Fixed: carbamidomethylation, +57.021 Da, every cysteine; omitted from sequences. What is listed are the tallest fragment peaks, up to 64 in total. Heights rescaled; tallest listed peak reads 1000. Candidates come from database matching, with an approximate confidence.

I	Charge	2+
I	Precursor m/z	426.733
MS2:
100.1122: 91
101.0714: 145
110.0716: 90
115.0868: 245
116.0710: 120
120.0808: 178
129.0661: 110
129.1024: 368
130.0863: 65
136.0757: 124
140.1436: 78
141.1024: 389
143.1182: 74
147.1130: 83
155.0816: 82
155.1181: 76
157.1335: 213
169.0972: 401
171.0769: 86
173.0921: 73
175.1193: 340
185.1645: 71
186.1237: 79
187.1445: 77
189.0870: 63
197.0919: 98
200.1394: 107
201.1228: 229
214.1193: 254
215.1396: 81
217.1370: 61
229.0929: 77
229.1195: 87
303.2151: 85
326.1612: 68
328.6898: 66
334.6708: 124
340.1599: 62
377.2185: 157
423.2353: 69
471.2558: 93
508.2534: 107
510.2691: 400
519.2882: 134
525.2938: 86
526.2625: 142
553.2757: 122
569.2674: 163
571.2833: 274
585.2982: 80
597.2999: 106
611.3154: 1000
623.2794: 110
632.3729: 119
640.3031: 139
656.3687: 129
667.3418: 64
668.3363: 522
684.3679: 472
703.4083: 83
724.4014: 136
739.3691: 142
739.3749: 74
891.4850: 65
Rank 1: GAITSFTR - 99%
Molecular formula: C37H61N11O12
Explained intensity: 24%
Bond coverage: 5 of 7
Order not shown by the fragments: G1-A2, F6-T7
Fragment ions:
| m/z | ion |
|---|---|
| 175.1193 | y1 |
| 423.2353 | y3 |
| 510.2691 | y4 |
| 611.3154 | y5 |
| 724.4014 | y6 |
| 129.0661 | b2 |
| 101.0714 | a2 |
| 120.0808 | F immonium |

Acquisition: Cleavage enzyme: trypsin. The mass spectrometer used for acquisition was Orbitrap Fusion. Processing: isotope clusters collapsed and converted to charge 1; other peaks left as measured.